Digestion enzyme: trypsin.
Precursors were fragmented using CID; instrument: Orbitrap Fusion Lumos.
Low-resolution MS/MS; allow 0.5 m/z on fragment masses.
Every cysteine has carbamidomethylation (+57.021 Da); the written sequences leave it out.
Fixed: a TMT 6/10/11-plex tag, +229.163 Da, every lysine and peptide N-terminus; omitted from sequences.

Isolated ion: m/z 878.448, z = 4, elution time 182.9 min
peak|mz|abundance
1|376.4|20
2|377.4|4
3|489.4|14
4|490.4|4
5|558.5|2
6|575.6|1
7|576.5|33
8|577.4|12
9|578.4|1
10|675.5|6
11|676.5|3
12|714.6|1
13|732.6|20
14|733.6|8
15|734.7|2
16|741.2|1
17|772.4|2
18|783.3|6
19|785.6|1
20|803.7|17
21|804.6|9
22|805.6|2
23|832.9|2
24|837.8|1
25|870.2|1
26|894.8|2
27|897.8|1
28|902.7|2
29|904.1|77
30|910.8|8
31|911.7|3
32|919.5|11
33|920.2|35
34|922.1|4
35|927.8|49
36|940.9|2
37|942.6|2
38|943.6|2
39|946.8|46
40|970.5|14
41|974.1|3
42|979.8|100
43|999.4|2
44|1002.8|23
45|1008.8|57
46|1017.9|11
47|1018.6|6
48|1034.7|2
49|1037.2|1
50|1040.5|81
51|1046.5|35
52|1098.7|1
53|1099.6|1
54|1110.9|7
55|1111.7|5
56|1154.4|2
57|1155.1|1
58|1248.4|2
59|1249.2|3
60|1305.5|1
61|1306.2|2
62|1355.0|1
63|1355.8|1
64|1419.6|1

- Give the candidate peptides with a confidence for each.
  SCHGWVLGEHGDSSVPVWSGMNVAGVSLK
Conf.: 0.99
Not ruled out: none close

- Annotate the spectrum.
  376.4  y1
377.4  y1 isotope
489.4  y2
490.4  y2 isotope
558.5  y3-H2O
576.5  y3
577.4  y3 isotope
675.5  y4
676.5  y4 isotope
732.6  y5
733.6  y5 isotope
803.7  y6
804.6  y6 isotope
902.7  y7
910.8  b15-H2O 2+
919.5  b15 2+
974.1  y17 2+
1017.9  b17 2+
1110.9  b18 2+
1154.4  b19 2+
1248.4  b21 2+

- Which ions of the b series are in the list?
  b15, b17, b18, b19 and b21.

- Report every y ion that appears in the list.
  y1, y2, y3, y4, y5, y6, y7 and y17.

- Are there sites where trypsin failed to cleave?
  The peptide contains none.